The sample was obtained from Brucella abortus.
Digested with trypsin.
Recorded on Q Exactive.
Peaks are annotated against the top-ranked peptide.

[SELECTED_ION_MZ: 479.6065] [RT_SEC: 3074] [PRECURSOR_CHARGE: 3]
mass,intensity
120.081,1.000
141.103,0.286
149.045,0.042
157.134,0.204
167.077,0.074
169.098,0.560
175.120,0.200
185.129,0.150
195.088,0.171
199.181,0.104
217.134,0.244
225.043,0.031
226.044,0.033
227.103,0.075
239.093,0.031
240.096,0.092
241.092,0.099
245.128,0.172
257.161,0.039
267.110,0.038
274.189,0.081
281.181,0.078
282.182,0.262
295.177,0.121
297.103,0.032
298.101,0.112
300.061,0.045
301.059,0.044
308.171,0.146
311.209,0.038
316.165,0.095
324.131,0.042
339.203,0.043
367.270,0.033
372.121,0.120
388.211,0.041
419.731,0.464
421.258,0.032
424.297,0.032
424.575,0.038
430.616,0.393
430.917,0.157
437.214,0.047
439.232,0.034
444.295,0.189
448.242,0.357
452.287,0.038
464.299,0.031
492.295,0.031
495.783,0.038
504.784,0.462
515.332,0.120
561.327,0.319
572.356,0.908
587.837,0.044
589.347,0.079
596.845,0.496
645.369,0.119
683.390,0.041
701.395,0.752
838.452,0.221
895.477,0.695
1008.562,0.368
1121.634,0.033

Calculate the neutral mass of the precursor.
Subtract 1.00728 from the m/z and multiply the result by 3: 1435.798 Da.

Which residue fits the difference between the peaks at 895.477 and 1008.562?
The spacing of 113.085 matches leucine or isoleucine (L/I), whose residue mass is 113.084.

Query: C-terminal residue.
That is arginine (R).

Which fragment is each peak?
175.120 y1, 274.189 y2, 444.295 y4, 515.332 y5, 572.356 y6, 701.395 y7, 838.452 y8, 419.731 y8++, 895.477 y9, 448.242 y9++, 1008.562 y10, 504.784 y10++, 561.327 y11++, 596.845 y12++, 645.369 y13++, 245.128 b2, 316.165 b3, 257.161 y2-NH3, 683.390 y7-H2O, 439.232 y9-H2O++, 495.783 y10-H2O++, 587.837 y12-H2O++, 217.134 a2, 141.103 PA-CO internal, 157.134 AI-CO internal, 169.098 PA internal, 185.129 AI internal, 195.088 GH internal, 267.110 HE internal, 282.182 PAI internal, 308.171 LGH internal, 324.131 GHE internal, 421.258 ILGH internal, 437.214 LGHE internal, 452.287 PAILG internal, 589.347 PAILGH internal, 120.081 imm. F

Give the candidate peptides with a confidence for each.
FPAILGHEGAGIVR
Confidence: high
Lower-ranked matches: nothing close

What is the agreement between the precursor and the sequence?
Theoretical m/z 479.6051; mass error +2.8 ppm.

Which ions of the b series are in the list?
b2 and b3.